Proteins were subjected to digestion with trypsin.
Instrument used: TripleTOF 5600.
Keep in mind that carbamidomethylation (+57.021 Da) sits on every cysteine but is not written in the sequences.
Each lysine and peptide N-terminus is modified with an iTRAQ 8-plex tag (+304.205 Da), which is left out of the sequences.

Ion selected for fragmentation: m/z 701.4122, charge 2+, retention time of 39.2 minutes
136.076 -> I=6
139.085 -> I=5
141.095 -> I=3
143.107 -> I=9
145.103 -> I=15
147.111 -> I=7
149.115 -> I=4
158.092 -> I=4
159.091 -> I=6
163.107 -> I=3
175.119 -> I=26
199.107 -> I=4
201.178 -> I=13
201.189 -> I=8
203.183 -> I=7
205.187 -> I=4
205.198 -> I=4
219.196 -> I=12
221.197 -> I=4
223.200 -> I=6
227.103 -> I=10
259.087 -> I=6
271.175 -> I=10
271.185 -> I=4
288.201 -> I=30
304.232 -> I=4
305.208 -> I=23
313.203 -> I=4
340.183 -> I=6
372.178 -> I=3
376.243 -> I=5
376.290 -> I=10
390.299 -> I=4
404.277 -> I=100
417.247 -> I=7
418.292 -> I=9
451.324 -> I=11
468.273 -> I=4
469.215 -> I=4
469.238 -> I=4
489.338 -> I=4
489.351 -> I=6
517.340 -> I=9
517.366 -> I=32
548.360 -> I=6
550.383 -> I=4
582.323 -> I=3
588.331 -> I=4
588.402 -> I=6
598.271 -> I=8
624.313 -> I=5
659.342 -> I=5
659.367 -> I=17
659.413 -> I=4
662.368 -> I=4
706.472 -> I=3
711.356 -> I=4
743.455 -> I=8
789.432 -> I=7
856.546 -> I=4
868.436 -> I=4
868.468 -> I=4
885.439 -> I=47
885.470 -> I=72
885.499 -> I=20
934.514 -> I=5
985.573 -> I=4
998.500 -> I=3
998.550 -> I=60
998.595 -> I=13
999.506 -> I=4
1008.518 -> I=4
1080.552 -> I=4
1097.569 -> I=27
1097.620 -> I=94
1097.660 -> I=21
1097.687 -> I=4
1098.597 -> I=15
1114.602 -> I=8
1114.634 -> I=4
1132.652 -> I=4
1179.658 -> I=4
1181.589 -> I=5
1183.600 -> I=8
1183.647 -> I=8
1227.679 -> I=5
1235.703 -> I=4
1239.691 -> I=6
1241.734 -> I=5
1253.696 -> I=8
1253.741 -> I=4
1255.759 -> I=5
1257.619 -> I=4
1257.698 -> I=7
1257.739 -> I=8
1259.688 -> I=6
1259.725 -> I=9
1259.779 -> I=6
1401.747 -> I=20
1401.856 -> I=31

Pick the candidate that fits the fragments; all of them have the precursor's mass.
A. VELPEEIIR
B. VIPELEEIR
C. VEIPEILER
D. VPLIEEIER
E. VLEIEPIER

B, that is, VIPELEEIR. Matched b and y ions stand at 7 for A, 12 for B, 7 for C, 6 for D and 7 for E.

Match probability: 0.99
What each peak is:
* 404.277 = b1
* 885.470 = y7
* 998.550 = y8
* 517.366 = b2
* 288.201 = y2
* 175.119 = y1
* 659.367 = y5
* 376.290 = a1
* 271.175 = y2-NH3
* 598.271 = PELEE internal
* 743.455 = b4
* 417.247 = y3
* 340.183 = IPE internal
* 985.573 = b6
* 158.092 = y1-NH3
* 856.546 = b5
* 711.356 = PELEEI internal
* 868.436 = y7-NH3
* 1114.634 = b7
* 372.178 = ELE internal